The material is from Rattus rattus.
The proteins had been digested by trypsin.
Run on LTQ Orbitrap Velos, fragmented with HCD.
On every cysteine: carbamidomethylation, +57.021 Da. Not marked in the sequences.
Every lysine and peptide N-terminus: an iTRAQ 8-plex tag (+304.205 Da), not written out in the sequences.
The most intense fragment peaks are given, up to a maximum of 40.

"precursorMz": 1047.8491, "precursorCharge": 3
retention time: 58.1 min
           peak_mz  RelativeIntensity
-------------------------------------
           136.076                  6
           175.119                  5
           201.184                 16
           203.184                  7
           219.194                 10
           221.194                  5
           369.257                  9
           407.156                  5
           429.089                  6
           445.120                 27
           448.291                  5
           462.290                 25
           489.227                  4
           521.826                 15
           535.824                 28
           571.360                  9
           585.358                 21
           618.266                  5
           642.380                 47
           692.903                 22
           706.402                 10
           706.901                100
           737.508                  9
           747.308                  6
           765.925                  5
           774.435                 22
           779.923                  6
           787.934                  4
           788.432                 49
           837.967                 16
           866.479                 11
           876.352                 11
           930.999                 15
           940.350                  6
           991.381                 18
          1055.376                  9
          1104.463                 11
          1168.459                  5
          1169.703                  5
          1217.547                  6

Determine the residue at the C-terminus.
Arginine [R].

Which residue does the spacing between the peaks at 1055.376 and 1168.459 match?
The gap equals 113.083 and corresponds to leucine or isoleucine (L/I), which has a residue mass of 113.084.

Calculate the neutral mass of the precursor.
3140.525 Da, calculated as (m/z − 1.00728) × 3.

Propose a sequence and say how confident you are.
#1 KGEFVNEYVGELIDEEECM[Oxidation]AR (confident, 99%)

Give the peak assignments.
706.901: b7++; 788.432: b8++; 642.380: b6++; 535.824: b4++; 462.290: b3++; 585.358: b5++; 991.381: y8-CH4SO; 837.967: b9++; 930.999: b11++; 876.352: y7-CH4SO; 866.479: b10++; 1104.463: y9-CH4SO; 737.508: b1; 1055.376: y8; 369.257: b1++; 136.076: imm. Y; 747.308: y6-CH4SO; 940.350: y7; 779.923: b8-NH3++; 1217.547: y10-CH4SO; 618.266: y5-CH4SO; 407.156: internal NEY; 175.119: y1; 1168.459: y9; 1169.703: b5; 489.227: y4-CH4SO

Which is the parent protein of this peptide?
Nuclear receptor binding SET domain protein 2 (Nsd2, D4A9J4, Rattus norvegicus), residues 1025 to 1045 (shared; other genes: 1).

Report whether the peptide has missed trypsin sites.
1, after K1.

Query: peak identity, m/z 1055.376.
The signal at m/z 1055.376 corresponds to y8, namely the last 8 residues (DEEECMAR), charge 1+.